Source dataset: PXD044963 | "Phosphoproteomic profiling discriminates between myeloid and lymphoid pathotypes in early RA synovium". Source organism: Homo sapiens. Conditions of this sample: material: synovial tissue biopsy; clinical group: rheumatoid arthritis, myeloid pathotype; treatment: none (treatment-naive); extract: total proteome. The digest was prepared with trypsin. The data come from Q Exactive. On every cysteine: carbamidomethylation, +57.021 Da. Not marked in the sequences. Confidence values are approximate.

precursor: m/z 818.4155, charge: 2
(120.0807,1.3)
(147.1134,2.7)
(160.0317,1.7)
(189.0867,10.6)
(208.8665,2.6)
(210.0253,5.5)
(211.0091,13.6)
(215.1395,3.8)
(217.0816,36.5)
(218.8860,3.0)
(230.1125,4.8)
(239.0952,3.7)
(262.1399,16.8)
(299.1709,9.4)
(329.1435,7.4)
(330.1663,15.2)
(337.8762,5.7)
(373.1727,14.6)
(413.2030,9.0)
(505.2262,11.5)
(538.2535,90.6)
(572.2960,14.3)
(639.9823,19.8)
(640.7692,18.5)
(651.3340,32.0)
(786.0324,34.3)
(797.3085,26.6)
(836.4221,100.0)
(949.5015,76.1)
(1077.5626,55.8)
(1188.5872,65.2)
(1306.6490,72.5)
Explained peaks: 147.1134 -> y1 +K; 262.1399 -> y2 +D; 538.2535 -> y4 +FQ(+0.98); 651.3340 -> y5 +L; 836.4221 -> y7 +NA; 949.5015 -> y8 +L; 1077.5626 -> y9 +Q; 1306.6490 -> y11 +TQ; 217.0816 -> b2 +SE; 330.1663 -> b3 +L; 373.1727 -> y3-H2O; 1188.5872 -> y10-NH3; 413.2030 -> b4-H2O; 189.0867 -> a2; 215.1395 -> internal LT; 230.1125 -> internal TQ; 299.1709 -> internal LNA; 120.0807 -> immonium F
Ranking:
- SELTQQLNALFQ(+0.98)DK	0.95
Modified residues: deamidation on Q12; Elemental formula: C71H114N18O26; Monoisotopic mass: 1634.8152 Da; Protein match: Apolipoprotein A-IV (APOA4, P06727); Measured neutral mass: 1634.816 Da